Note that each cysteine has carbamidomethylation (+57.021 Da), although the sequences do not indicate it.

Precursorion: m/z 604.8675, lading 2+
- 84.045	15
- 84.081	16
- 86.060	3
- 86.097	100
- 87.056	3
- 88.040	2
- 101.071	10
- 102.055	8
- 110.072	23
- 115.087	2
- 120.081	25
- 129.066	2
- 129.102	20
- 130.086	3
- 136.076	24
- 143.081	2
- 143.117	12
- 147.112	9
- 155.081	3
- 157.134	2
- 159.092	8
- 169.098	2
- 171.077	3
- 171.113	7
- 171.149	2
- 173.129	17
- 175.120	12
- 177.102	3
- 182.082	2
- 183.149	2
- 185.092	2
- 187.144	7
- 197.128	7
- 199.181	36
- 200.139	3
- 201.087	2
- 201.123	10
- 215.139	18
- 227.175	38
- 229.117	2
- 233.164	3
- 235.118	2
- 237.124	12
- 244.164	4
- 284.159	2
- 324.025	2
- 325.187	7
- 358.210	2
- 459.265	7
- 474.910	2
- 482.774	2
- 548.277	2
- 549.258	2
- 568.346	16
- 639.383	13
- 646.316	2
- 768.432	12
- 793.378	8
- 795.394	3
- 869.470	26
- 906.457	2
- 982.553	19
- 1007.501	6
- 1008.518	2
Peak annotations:
- 84.045: imm. E-H2O
- 84.081: imm. K-NH3
- 86.097: imm. L/I
- 87.056: imm. N
- 102.055: imm. E
- 129.102: y1-H2O
- 130.086: y1-NH3
- 147.112: y1
- 169.098: internal AP
- 187.144: internal LT-CO
- 197.128: internal LT-H2O
- 199.181: a2
- 201.087: internal EA
- 215.139: internal LT
- 227.175: b2
- 244.164: y2
- 325.187: internal PLN
- 358.210: y3
- 482.774: y9-H2O++
- 568.346: y5
- 639.383: y6
- 768.432: y7
- 869.470: y8
- 982.553: y9
Best candidate: ILLTEAPLNPK, 99%
Modified residues: none | Molecular formula: C56H97N13O16 | Theoretical neutral mass: 1207.7176 Da | Error: +2.3 ppm | Share of listed intensity explained: 62% | Bond coverage: 8 of 10 | Order not fixed by the main ion series: P7-L8

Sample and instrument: Organism(s): Homo sapiens. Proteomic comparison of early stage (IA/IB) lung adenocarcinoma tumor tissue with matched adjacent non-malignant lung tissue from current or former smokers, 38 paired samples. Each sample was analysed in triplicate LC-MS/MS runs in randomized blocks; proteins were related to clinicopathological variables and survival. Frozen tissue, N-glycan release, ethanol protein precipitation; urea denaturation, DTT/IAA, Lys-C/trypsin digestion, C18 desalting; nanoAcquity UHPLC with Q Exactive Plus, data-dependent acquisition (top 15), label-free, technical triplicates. Peptide fragmentation: HCD.